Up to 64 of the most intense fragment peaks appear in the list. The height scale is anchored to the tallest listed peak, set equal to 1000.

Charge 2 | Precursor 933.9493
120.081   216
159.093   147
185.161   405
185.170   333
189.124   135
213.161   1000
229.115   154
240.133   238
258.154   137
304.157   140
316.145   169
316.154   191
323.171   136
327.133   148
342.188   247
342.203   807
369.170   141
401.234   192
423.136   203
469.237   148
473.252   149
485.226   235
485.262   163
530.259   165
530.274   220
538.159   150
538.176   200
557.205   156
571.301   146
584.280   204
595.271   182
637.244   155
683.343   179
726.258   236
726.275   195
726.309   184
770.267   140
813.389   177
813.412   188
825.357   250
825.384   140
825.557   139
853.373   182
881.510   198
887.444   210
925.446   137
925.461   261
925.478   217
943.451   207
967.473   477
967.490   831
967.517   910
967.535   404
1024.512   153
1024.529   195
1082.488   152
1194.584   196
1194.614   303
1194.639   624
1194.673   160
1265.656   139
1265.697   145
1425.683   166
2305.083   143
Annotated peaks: 229.115 (b2); 342.203 (b3); 530.274 (b5); 825.357 (y6); 925.446 (precursor-NH3(2+)); 1024.529 (b11-H2O); 1082.488 (y9)
Proposed sequence: LDISTSAPGSLQMQYQQ
Assignment confidence: 90%
Modified residues: none
Molecular formula: C79H127N21O29S
Monoisotopic mass: 1865.8829 Da
Precursor error: +0.6 ppm
Share of listed intensity explained: 12%
Backbone bonds with an ion: 5 of 16
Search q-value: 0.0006
From protein: Mitotic spindle assembly checkpoint protein MAD1 (MAD1L1, Q9Y6D9)
Protein positions: 31-47
Taxon: Homo sapiens
Precursor neutral mass: 1865.884 Da

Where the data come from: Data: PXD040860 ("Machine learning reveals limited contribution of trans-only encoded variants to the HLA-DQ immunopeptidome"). Sampled organism(s): Homo sapiens. Sample conditions: run type: fraction series; strain: IHW09090; material: HLA-homozygous B lymphoblastoid cells; medium: RPMI with 15% fetal bovine serum and sodium pyruvate; extract: HLA-DQ-bound peptides (SPVL3 antibody affinity eluate); fraction: RP-HPLC fraction 23. The samples were not digested with a protease. Measurements were performed with TripleTOF 5600 as the instrument.